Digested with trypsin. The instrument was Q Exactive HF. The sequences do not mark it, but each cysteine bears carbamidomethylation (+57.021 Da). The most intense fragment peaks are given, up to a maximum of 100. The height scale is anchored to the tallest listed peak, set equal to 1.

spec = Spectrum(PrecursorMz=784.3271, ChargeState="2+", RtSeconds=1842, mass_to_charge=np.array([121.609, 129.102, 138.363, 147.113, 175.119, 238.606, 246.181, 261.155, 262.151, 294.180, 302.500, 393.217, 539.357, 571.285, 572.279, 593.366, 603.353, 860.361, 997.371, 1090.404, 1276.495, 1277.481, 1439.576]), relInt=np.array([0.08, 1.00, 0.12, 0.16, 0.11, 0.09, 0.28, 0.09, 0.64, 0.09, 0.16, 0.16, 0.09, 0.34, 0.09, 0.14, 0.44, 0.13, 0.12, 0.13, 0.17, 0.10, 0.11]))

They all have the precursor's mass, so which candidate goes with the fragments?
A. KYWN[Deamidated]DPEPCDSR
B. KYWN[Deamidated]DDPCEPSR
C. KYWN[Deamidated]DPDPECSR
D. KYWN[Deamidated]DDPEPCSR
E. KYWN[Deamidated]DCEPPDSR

(E)
b and y ions matched to peaks: 6 for A, 6 for B, 6 for C, 6 for D and 8 for E.

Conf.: 0.95
What each peak is:
175.119 → y1
262.151 → y2
571.285 → y5
860.361 → y7
997.371 → b7
1090.404 → y9
1276.495 → y10
1439.576 → y11